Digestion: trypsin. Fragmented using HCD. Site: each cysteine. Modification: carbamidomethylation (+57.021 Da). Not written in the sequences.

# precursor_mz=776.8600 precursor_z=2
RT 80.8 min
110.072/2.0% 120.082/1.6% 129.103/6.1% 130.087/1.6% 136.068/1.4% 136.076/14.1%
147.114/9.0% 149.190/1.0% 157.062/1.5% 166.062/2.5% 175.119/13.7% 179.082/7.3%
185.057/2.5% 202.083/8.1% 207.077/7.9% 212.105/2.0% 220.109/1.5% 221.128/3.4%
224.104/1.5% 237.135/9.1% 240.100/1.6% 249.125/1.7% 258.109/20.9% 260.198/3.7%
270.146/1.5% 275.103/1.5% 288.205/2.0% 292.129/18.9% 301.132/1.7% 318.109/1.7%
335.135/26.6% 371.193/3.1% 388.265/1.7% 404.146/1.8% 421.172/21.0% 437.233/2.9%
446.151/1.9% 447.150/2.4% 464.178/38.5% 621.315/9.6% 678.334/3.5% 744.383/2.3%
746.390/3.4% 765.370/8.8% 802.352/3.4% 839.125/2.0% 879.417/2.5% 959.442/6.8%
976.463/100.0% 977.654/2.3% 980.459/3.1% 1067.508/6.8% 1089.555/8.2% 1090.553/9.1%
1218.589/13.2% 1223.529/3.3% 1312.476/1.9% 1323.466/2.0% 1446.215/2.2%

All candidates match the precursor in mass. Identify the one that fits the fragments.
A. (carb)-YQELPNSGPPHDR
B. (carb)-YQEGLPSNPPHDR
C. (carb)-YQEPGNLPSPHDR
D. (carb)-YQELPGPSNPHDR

Candidate A.

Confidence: 99%
Interpreted peaks: immonium H (110.072), immonium Y (136.076), y1 (175.119), a1 (179.082), NS internal (202.083), b1 (207.077), PN internal (212.105), QE-H2O internal (240.100), QE internal (258.109), b2-NH3 (318.109), b2 (335.135), QEL internal (371.193), b3-NH3 (447.150), b3 (464.178), y5 (621.315), y6 (678.334), y7 (765.370), y8 (879.417), y9-NH3 (959.442), y9 (976.463), y10 (1089.555), y10 isotope (1090.553), y11 (1218.589)